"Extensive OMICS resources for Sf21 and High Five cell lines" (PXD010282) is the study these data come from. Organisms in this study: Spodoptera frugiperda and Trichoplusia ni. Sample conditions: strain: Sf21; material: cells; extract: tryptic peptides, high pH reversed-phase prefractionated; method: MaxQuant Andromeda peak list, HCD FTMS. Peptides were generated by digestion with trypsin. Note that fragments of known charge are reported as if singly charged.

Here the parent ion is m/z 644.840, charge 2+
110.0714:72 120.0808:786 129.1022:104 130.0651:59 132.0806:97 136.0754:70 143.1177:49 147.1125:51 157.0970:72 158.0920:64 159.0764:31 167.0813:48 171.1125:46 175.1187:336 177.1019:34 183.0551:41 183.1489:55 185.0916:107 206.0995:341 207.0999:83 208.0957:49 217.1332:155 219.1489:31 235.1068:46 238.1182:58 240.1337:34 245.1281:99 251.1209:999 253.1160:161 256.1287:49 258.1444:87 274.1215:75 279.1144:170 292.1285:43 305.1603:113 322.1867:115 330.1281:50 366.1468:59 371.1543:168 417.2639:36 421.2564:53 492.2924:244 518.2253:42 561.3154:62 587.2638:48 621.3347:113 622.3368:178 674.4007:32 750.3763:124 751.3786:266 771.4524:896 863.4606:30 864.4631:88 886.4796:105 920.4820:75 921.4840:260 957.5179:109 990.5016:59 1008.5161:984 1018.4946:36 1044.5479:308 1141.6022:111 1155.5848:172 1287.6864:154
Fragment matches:
- 175.12: y1 +R
- 561.32: y4 +C(+57.02)LL
- 674.40: y5 +I
- 771.45: y6 +P
- 886.48: y7 +D
- 957.52: y8 +A
- 1044.55: y9 +S
- 1141.60: y10 +P
- 245.13: b2 +FP
- 518.23: b5 +SAD
- 158.09: y1-NH3
- 217.13: a2
- 238.12: internal PSA-H2O
- 256.13: internal PSA
- 371.15: internal PSAD
- 120.08: immonium F
Possible sequences: {"FPSADPIC(+57.02)LLR": "99%"}
Modified residues: carbamidomethylation on C8; Monoisotopic mass: 1287.6645 Da; Matched intensity: 35%; Backbone bonds with an ion: 8 of 10; Precursor neutral mass: 1287.665 Da